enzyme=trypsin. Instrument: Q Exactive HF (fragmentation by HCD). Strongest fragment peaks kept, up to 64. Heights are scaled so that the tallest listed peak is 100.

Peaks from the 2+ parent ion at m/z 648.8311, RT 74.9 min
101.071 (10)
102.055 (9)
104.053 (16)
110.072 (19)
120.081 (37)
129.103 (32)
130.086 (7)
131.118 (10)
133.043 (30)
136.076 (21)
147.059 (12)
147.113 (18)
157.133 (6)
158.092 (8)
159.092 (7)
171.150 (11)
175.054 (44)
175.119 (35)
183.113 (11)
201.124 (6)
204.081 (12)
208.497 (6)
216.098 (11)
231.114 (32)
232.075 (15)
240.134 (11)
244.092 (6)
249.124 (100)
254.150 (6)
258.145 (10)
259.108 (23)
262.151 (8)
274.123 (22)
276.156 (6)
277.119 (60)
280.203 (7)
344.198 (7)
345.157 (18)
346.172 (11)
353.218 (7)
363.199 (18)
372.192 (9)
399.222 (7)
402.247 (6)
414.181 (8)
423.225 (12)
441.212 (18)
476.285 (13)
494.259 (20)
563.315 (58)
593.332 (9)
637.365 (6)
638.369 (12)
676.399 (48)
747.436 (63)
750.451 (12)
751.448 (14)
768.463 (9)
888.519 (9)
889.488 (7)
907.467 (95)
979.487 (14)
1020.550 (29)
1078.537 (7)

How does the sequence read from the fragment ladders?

At charge 2+, a precursor m/z of 648.8311 gives a neutral mass of 1295.648 Da.

y series, read from the C-terminus, beginning at water plus a proton (19.018):
y1 175.119: +156.101 = R
y2 262.151: +87.032 = S
y3 363.199: +101.048 = T
y4 476.285: +113.086 = L/I
y5 563.315: +87.030 = S
y6 676.399: +113.084 = L/I
y7 747.436: +71.037 = A
y8 907.467: +160.031 = C(+57.02)
y9 1020.550: +113.083 = L/I
From the last y ion to the intact peptide (MH+): 276.10 = a gap that fits E + F (order open)

Reading, N- to C-terminus: (276.10 Da)LC(cam)ALSLTSR (unresolved stretches are given as masses). Leu and Ile weigh the same, so both are written L.

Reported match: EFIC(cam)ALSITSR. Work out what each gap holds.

EF weighs 276.111, for the gap of 276.10.
Peptide mass: 1295.654 Da (calculated).

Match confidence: 99%
Peaks accounted for: {"175.119": "y1", "262.151": "y2", "363.199": "y3", "476.285": "y4", "563.315": "y5", "676.399": "y6", "747.436": "y7", "907.467": "y8", "1020.550": "y9", "277.119": "b2", "158.092": "y1-17", "346.172": "y3-17", "259.108": "b2-18", "372.192": "b3-18", "102.055": "a1", "249.124": "a2", "183.113": "int(LS-18)", "201.124": "int(LS)", "204.081": "int(C(cam)A-28)", "232.075": "int(C(cam)A)", "274.123": "int(IC(cam))", "345.157": "int(IC(cam)A)", "120.081": "imm F", "133.043": "imm C(cam)"}